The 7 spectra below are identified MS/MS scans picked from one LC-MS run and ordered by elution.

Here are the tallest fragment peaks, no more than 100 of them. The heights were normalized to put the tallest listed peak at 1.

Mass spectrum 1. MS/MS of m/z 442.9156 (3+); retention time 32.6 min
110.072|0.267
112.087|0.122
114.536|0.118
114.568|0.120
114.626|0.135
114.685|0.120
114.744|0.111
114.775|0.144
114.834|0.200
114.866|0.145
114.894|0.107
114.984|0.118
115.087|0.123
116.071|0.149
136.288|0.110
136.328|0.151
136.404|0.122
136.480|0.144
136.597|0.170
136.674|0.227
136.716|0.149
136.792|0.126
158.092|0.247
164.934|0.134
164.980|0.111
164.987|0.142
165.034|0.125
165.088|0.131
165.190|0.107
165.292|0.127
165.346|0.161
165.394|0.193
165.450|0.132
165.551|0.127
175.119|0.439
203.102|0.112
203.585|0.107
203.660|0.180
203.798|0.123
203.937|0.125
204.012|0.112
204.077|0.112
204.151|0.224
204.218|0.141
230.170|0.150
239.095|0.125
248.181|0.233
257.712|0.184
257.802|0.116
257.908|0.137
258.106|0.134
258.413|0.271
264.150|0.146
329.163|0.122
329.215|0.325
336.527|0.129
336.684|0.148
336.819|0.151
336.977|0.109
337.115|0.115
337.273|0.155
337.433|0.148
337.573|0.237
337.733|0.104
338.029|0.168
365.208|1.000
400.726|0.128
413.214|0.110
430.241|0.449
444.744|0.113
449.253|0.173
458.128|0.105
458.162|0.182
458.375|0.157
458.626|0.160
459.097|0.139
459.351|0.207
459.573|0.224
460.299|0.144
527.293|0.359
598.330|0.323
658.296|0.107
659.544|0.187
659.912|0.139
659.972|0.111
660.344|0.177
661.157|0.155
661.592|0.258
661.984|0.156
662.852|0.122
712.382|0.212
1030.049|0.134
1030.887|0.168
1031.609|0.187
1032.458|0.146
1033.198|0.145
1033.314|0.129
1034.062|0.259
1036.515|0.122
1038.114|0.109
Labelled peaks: [(175.119, "y1"), (430.241, "y4"), (527.293, "y5"), (264.150, "y5++"), (598.330, "y6"), (365.208, "b4++"), (400.726, "b5++"), (449.253, "b6++"), (158.092, "y1-NH3"), (413.214, "y4-NH3"), (712.382, "b4-NH3"), (112.087, "immonium R-NH3"), (230.170, "whole tag")]
Plausible peptides:
  (tmt)-VREDAPPGTR (prob. 90%)
Explained intensity: 23%
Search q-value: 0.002
Order taken from the database: V1-D4, P7-T9

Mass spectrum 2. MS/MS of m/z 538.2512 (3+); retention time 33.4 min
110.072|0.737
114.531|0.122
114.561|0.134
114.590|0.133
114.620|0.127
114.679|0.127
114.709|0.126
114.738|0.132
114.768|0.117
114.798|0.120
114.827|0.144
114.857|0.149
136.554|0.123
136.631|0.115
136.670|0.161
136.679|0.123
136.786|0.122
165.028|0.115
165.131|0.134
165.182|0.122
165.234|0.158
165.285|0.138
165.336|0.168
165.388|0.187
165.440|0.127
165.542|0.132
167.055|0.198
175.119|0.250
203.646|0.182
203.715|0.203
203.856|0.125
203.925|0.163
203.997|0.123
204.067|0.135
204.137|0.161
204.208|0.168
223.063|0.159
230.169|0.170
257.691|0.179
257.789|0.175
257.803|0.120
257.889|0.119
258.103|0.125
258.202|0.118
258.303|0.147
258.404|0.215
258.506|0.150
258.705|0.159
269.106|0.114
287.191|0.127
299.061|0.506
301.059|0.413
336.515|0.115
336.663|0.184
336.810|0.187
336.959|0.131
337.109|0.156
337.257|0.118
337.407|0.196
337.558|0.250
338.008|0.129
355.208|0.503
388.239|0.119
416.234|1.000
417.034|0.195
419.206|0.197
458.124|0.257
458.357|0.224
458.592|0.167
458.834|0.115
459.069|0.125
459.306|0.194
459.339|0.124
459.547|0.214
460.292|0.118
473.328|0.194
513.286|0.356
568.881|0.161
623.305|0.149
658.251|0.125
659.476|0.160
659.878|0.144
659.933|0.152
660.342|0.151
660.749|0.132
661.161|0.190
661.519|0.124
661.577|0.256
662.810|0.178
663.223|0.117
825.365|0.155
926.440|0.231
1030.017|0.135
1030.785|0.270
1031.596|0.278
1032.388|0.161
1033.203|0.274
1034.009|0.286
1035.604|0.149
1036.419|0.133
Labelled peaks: [(175.119, "y1"), (419.206, "y3"), (287.191, "b1"), (416.234, "b2"), (513.286, "b3"), (926.440, "b7"), (355.208, "y3-CH4SO"), (623.305, "y5-CH4SO"), (825.365, "y7-CH4SO"), (388.239, "a2"), (110.072, "immonium H"), (230.169, "whole tag")]
Plausible peptides:
  (tmt)-GEPPNSDMHPM(ox)R (prob. 90%)
Explained intensity: 22%
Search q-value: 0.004
Order taken from the database: P4-D7, M8-H9, P10-M11

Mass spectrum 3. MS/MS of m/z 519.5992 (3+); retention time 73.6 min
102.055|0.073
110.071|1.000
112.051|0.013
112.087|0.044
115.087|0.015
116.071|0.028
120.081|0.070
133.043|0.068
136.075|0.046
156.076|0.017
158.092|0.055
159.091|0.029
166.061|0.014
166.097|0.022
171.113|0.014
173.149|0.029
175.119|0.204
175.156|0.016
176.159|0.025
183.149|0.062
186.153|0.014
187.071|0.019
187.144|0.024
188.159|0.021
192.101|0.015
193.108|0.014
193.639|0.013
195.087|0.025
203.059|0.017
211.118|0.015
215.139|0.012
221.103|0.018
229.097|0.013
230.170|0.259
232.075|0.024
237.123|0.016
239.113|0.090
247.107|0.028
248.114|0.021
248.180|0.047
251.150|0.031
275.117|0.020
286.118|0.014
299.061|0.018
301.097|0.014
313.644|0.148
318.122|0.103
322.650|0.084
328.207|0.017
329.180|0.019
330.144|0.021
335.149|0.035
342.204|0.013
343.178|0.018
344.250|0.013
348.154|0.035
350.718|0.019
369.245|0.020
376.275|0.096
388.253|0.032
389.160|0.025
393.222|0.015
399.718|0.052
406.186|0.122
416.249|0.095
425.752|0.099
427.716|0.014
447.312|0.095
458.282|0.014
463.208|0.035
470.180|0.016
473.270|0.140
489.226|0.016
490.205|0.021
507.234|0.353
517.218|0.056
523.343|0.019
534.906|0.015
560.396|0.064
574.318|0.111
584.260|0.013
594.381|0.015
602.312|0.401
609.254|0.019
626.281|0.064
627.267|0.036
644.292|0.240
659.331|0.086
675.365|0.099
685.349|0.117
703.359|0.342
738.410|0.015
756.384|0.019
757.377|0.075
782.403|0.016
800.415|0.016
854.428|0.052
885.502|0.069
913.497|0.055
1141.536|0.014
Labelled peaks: [(175.119, "y1"), (335.149, "y2"), (406.186, "y3"), (507.234, "y4"), (644.292, "y5"), (322.650, "y5++"), (757.377, "y6"), (854.428, "y7"), (427.716, "y7++"), (1141.536, "y10"), (416.249, "b1"), (473.270, "b2"), (602.312, "b3"), (703.359, "b4"), (800.415, "b5"), (913.497, "b6"), (158.092, "y1-NH3"), (318.122, "y2-NH3"), (389.160, "y3-NH3"), (489.226, "y4-H2O"), (490.205, "y4-NH3"), (626.281, "y5-H2O"), (627.267, "y5-NH3"), (313.644, "y5-H2O++"), (685.349, "b4-H2O"), (782.403, "b5-H2O"), (388.253, "a1"), (574.318, "a3"), (675.365, "a4"), (885.502, "a6"), (187.071, "internal-GE"), (211.118, "internal-HT-CO"), (221.103, "internal-HT-H2O"), (232.075, "internal-AC(cam)"), (239.113, "internal-HT"), (251.150, "internal-LH"), (470.180, "internal-HTAC(cam)"), (102.055, "immonium E"), (110.071, "immonium H"), (112.087, "immonium R-NH3"), (133.043, "immonium C(cam)"), (159.091, "immonium W"), (230.170, "whole tag")]
Plausible peptides:
  (tmt)-WGETPLHTAC(cam)R (prob. 99%)
Explained intensity: 75%
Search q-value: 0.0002
Order taken from the database: none

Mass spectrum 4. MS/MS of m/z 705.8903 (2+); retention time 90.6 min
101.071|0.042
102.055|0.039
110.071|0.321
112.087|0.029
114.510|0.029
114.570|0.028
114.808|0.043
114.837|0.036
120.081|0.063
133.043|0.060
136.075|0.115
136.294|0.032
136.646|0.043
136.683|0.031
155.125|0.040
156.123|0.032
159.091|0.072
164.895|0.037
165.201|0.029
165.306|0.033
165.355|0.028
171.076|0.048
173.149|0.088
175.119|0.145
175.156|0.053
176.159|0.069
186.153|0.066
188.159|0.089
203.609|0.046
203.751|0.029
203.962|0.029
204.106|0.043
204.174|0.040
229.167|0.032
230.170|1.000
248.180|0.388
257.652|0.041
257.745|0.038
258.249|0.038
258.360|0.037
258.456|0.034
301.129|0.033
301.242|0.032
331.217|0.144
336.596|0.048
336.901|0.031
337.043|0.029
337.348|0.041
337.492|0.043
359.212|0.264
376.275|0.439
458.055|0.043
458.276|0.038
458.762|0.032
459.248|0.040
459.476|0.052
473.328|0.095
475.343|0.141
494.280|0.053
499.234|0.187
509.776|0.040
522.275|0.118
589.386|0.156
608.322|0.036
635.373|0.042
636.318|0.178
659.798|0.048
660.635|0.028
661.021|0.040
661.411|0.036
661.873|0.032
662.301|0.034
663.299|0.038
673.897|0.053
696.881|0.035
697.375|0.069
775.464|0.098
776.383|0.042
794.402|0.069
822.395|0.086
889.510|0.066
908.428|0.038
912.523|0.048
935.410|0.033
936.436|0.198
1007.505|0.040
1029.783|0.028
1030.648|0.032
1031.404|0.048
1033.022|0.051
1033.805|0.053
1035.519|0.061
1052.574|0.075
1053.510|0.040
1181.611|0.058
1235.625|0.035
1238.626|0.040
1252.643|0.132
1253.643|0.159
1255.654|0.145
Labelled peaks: [(376.275, "y1"), (475.343, "y2"), (589.386, "y3"), (775.464, "y4"), (889.510, "y5"), (1052.574, "y6"), (359.212, "b1"), (522.275, "b2"), (636.318, "b3"), (822.395, "b4"), (936.436, "b5"), (331.217, "a1"), (494.280, "a2"), (608.322, "a3"), (794.402, "a4"), (696.881, "parent-H2O++"), (697.375, "parent-NH3++"), (102.055, "immonium E"), (136.075, "immonium Y"), (159.091, "immonium W"), (230.170, "whole tag")]
Plausible peptides:
  (tmt)-EYNWNVK(tmt) (prob. 99%)
Explained intensity: 43%
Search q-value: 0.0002
Order taken from the database: none

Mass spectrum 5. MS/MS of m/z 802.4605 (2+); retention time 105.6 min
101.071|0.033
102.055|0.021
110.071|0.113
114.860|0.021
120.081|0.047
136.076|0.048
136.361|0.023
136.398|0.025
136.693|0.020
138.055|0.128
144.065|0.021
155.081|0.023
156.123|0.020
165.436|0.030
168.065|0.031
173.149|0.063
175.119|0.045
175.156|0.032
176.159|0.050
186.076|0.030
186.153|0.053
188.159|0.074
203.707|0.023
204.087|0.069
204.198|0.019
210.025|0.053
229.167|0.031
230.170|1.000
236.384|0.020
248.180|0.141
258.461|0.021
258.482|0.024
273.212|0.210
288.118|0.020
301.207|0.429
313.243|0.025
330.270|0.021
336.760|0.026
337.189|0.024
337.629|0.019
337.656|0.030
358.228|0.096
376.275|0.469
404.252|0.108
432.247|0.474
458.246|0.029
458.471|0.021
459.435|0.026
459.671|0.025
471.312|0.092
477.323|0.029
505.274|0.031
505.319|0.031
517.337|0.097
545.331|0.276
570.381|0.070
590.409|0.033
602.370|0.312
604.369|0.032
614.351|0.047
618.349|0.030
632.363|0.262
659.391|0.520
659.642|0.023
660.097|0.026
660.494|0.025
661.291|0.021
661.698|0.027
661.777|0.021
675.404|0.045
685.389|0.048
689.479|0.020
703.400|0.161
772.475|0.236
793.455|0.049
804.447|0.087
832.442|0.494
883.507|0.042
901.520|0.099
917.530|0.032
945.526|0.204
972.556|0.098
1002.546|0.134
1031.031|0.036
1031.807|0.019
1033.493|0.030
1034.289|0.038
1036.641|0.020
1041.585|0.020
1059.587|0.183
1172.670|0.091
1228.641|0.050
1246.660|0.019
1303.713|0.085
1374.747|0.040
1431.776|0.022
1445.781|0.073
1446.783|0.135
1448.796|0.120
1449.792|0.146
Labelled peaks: [(376.275, "y1"), (505.319, "y2"), (602.370, "y3"), (659.391, "y4"), (772.475, "y5"), (901.520, "y6"), (972.556, "y7"), (1059.587, "y8"), (1172.670, "y9"), (1303.713, "y10"), (301.207, "b1"), (432.247, "b2"), (545.331, "b3"), (632.363, "b4"), (703.400, "b5"), (832.442, "b6"), (945.526, "b7"), (1002.546, "b8"), (1228.641, "b10"), (883.507, "y6-H2O"), (1041.585, "y8-H2O"), (614.351, "b4-H2O"), (685.389, "b5-H2O"), (273.212, "a1"), (404.252, "a2"), (517.337, "a3"), (604.369, "a4"), (675.404, "a5"), (804.447, "a6"), (917.530, "a7"), (793.455, "parent-H2O++"), (155.081, "internal-GP"), (288.118, "internal-SAE"), (102.055, "immonium E"), (230.170, "whole tag")]
Plausible peptides:
  (tmt)-AMLSAELGPEK(tmt) (prob. 99%)
Explained intensity: 70%
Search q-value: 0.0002
Order taken from the database: none

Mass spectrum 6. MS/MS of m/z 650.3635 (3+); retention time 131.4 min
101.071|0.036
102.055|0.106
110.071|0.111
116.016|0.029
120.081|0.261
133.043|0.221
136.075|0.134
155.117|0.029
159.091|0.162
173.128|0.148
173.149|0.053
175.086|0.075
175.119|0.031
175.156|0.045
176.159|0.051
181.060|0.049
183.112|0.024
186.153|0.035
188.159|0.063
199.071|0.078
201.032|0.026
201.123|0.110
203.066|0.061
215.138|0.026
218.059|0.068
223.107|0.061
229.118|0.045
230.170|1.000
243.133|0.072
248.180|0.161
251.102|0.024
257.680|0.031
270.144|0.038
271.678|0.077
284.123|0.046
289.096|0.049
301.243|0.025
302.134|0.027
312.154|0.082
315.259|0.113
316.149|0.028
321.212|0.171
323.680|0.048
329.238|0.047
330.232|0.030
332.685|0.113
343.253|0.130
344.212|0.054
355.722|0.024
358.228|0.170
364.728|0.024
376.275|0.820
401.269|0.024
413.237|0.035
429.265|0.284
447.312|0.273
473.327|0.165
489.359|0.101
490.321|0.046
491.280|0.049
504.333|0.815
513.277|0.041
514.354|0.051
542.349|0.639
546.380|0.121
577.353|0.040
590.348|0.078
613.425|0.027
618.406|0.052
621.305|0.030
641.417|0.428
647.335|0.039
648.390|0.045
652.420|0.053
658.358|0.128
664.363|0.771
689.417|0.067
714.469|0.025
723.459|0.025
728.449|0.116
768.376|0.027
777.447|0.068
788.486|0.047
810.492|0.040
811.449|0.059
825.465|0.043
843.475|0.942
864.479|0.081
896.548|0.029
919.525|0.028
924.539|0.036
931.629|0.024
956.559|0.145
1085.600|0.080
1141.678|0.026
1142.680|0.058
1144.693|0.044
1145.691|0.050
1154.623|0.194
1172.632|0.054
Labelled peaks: [(376.275, "y1"), (447.312, "y2"), (504.333, "y3"), (664.363, "y4"), (332.685, "y4++"), (777.447, "y5"), (864.479, "y6"), (358.228, "b1"), (429.265, "b2"), (542.349, "b3"), (641.417, "b4"), (728.449, "b5"), (843.475, "b6"), (956.559, "b7"), (1085.600, "b8"), (1172.632, "b9"), (647.335, "y4-NH3"), (825.465, "b6-H2O"), (1154.623, "b9-H2O"), (330.232, "a1"), (401.269, "a2"), (514.354, "a3"), (613.425, "a4"), (173.128, "internal-SI-CO"), (183.112, "internal-SI-H2O"), (201.123, "internal-SI"), (203.066, "internal-SD"), (215.138, "internal-LE-CO"), (218.059, "internal-C(cam)G"), (229.118, "internal-DL"), (243.133, "internal-LE"), (284.123, "internal-VSD-H2O"), (289.096, "internal-C(cam)GA"), (302.134, "internal-VSD"), (316.149, "internal-SDL"), (101.071, "immonium Q"), (102.055, "immonium E"), (133.043, "immonium C(cam)"), (230.170, "whole tag")]
Plausible peptides:
  (tmt)-QALVSDLESIC(cam)GAK(tmt) (prob. 99%)
Explained intensity: 68%
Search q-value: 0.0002
Order taken from the database: none
Probably mixed in: (tmt)-NFVVVMVTK(tmt)PK(tmt)/3 at m/z 650.41, with y2 473.327, b2 491.280, b3 590.348, b4 689.417, b5 788.486, b6 919.525, y4 931.629

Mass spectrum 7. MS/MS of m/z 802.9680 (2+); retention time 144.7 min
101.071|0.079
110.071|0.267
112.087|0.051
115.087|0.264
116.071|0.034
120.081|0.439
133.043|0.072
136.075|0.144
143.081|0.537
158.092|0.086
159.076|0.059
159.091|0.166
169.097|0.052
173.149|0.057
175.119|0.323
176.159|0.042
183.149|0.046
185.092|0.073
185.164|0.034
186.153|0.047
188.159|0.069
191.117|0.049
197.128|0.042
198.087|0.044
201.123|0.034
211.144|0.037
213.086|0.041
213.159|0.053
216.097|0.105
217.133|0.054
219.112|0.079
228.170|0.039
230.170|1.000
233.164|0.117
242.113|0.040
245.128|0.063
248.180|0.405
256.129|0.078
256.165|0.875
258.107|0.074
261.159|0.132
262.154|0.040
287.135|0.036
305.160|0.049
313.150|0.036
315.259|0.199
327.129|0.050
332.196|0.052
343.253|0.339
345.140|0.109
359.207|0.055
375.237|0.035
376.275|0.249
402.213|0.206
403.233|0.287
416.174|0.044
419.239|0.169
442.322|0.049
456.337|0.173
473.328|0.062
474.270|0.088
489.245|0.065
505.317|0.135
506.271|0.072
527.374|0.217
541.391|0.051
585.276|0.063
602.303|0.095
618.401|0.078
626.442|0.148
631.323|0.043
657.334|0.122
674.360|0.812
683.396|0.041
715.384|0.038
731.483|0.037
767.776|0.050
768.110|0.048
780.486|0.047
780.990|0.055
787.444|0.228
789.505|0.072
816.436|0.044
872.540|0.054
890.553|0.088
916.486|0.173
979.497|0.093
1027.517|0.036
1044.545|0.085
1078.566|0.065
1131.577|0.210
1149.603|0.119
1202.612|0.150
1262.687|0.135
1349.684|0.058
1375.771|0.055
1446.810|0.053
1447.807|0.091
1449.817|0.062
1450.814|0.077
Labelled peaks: [(175.119, "y1"), (602.303, "y5"), (715.384, "y6"), (816.436, "y7"), (979.497, "y8"), (1078.566, "y9"), (1149.603, "y10"), (1262.687, "y11"), (343.253, "b1"), (456.337, "b2"), (527.374, "b3"), (626.442, "b4"), (789.505, "b5"), (890.553, "b6"), (158.092, "y1-NH3"), (585.276, "y5-NH3"), (872.540, "b6-H2O"), (315.259, "a1"), (112.087, "immonium R-NH3"), (136.075, "immonium Y"), (159.091, "immonium W"), (230.170, "whole tag")]
Plausible peptides:
  (tmt)-LLAVYTLPSWGR (prob. 99%)
Explained intensity: 29%
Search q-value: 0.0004
Order taken from the database: P8-G11

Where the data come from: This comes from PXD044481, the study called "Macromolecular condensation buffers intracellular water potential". organism=Mus musculus. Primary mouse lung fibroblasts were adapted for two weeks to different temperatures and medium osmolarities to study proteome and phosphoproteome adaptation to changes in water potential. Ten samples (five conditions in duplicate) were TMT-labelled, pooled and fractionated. Conditions of this sample: material: primary lung fibroblasts; tmt channels: control, hypoosmotic, hyperosmotic, low temperature, high temperature (duplicates) mixed in one run. The sample was digested using trypsin. Spectra were recorded on Q Exactive using HCD fragmentation.